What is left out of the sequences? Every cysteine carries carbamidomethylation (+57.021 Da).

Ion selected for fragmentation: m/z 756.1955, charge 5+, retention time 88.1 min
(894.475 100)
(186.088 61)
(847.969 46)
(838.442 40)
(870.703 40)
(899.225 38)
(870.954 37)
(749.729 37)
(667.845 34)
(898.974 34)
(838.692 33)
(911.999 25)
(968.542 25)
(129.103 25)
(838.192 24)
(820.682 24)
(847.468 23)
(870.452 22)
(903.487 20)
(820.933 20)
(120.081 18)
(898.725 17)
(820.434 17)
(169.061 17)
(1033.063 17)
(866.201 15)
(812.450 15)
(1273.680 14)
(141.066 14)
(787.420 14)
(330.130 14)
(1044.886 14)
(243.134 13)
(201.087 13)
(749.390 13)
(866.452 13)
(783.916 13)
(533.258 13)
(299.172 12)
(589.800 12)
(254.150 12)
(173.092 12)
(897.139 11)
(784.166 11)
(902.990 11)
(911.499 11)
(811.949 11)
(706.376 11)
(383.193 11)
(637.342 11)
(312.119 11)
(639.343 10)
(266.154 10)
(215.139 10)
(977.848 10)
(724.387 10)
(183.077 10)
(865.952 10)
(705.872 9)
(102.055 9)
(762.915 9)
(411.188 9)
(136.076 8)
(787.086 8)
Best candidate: ANLEAFTVDKDITLTNDKPATAIGVIGNFTDAERR, good
Mods: none
Monoisotopic mass: 3775.9381 Da
Precursor mass error: +0.8 ppm
Intensity explained: 28%
Backbone bonds with an ion: 11 of 34
Organism: Homo sapiens
Neutral mass: 3775.941 Da
Residues the ladder does not order: A1-N2, E4-V8, D9-T13, T15-K18, P19-A22, G24-V25, G27-D31, A32-R35
Peak labels:
894.48: y17++
186.09: b2
667.85: y12++
120.08: immonium F
169.06: b2-NH3
787.42: y22+++ M+1
749.39: y21+++
533.26: y9++
299.17: b3
589.80: y10++
266.15: y4++
977.85: y27+++
724.39: y13++
102.06: immonium E
411.19: b4-NH3
787.09: y22+++

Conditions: Sample: Homo sapiens. The sample: material: bladder tissue; method: LC-MS/MS, Q Exactive HF. Digestion protease: trypsin. Fragmentation | HCD.